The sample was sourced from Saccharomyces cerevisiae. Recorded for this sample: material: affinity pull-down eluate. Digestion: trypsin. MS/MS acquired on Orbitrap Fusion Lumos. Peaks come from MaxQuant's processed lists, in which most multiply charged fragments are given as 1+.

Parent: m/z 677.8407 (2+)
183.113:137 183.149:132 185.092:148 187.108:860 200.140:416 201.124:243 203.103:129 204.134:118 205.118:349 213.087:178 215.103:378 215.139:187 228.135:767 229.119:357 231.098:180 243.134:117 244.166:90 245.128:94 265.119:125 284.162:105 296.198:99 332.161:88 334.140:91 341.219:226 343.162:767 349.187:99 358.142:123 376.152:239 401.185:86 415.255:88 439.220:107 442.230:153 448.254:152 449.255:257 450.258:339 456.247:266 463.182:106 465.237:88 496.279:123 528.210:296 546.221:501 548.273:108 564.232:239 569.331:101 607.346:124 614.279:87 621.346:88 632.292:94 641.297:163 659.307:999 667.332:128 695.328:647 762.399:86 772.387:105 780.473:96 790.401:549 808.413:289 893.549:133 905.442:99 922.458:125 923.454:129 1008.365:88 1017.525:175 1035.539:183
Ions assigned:
187.11,y2-H2O
203.10,a2
205.12,y2
213.09,b2-H2O
231.10,b2
341.22,internal LIN
343.16,internal NID
376.15,b3-H2O
415.26,internal STLI
442.23,internal NIDV
456.25,internal INID
463.18,b4-H2O
465.24,internal YSTL
564.23,b5-H2O
667.33,a6
695.33,b6
790.40,b7-H2O
808.41,b7
922.46,b8
923.45,b8 13C
1017.53,b9-H2O
1035.54,b9
Interpretation: ETYSTLINIDVS (99%)
PTMs: none | Elemental formula: C59H95N13O23 | Explained intensity: 43% | Bonds covered: 6 of 11 | Observed mass: 1353.667 Da